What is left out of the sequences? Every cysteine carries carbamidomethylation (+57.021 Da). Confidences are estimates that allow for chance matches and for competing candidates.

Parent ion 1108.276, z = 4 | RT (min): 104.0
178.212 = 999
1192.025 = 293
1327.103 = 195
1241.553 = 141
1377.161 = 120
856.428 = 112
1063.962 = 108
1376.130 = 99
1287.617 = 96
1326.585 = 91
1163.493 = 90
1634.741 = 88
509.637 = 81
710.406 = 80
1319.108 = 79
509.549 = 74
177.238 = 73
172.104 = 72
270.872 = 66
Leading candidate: ITDEEATK[GG]SSYLNIVGLVGSIDNDFCGTDMTIGTDSALHR
Assignment confidence: possible, 60%
Observed mass: 4429.075 Da
Fragment assignments: y_8 = 856.428 | y_15 = 1634.741 | y_21 2+ = 1163.493 | y_22 2+ = 1192.025 | y_23 2+ = 1241.553 | y_25 2+ = 1326.585 | y_26 2+ = 1376.130

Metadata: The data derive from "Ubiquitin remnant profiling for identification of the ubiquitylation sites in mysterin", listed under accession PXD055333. The analysed material came from Homo sapiens. Recorded for this sample: strain: HEK293T; material: cells; genotype: mysterin RING finger and RZ finger mutant (H4014N/H4509A) overexpression; extract: K-ε-GG ubiquitin remnant peptide enrichment. enzyme=trypsin. Instrument used: Orbitrap Fusion Lumos. Fragmentation used: HCD.